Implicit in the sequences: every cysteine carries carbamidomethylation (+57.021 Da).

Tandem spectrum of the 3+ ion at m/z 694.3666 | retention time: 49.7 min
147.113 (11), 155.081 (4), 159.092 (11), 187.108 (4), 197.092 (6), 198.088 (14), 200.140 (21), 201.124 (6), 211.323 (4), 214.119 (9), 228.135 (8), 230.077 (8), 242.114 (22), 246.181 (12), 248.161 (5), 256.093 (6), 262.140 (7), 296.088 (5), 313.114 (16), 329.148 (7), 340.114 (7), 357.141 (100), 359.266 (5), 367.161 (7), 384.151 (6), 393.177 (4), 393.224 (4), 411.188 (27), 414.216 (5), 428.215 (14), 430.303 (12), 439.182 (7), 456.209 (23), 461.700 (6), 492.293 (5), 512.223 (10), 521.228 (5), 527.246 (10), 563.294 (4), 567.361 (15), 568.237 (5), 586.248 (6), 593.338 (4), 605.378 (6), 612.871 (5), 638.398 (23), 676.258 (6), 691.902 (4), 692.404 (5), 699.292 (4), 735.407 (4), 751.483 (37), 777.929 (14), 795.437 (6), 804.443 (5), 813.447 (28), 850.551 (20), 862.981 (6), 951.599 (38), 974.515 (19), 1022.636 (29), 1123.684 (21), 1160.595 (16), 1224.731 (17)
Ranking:
1. (+26)-TNDVAGDGTTTATVLAHAIVK 85%
PTMs: an acetaldehyde adduct on the N-terminus | Explained intensity: 68% | Backbone bonds with an ion: 17 of 20 | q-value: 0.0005 | Source protein: Chaperonin GroEL 1 (groEL1, Q05972) | Species: Synechocystis sp. | Order not fixed by the main ion series: T1-N2, G6-D7, G8-T9
Interpreted peaks:
147.113 11 y1+
155.081 4 unknown
159.092 11 unknown
187.108 4 unknown
197.092 6 unknown
198.088 14 unknown
200.140 21 unknown
201.124 6 TV internal
211.323 4 unknown
214.119 9 a2+
228.135 8 VAG internal
230.077 8 ND internal
242.114 22 b2+
246.181 12 y2+
248.161 5 unknown
256.093 6 unknown
262.140 7 unknown
296.088 5 unknown
313.114 16 unknown
329.148 7 a3+
340.114 7 b3-NH3+
357.141 100 b3+
359.266 5 y3+
367.161 7 unknown
384.151 6 unknown
393.177 4 unknown
393.224 4 LAHA internal
411.188 27 unknown
414.216 5 unknown
428.215 14 a4+
430.303 12 y4+
439.182 7 b4-NH3+
456.209 23 b4+
461.700 6 unknown
492.293 5 unknown
512.223 10 unknown
521.228 5 unknown
527.246 10 b5+
563.294 4 unknown
567.361 15 y5+
568.237 5 unknown
586.248 6 unknown
593.338 4 unknown
605.378 6 unknown
612.871 5 y12++
638.398 23 y6+
676.258 6 unknown
691.902 4 y14++
692.404 5 y14++ isotope
699.292 4 b7+
735.407 4 unknown
751.483 37 y7+
777.929 14 y16++
795.437 6 unknown
804.443 5 y17-H2O++
813.447 28 y17++
850.551 20 y8+
862.981 6 y18++
951.599 38 y9+
974.515 19 unknown
1022.636 29 y10+
1123.684 21 y11+
1160.595 16 unknown
1224.731 17 y12+

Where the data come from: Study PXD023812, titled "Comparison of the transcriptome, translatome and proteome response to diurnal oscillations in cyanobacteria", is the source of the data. The specimen is from Synechocystis sp. PCC 6803 substr. GT-I. Conditions of this sample: strain: PCC 6803 substrain GT-I; material: cells; medium: BG-11; setting: turbidostat photobioreactor, artificial day-night light regime, 7% CO2. Proteins were digested with trypsin. Mass spectrometer Q Exactive HF, fragmentation HCD.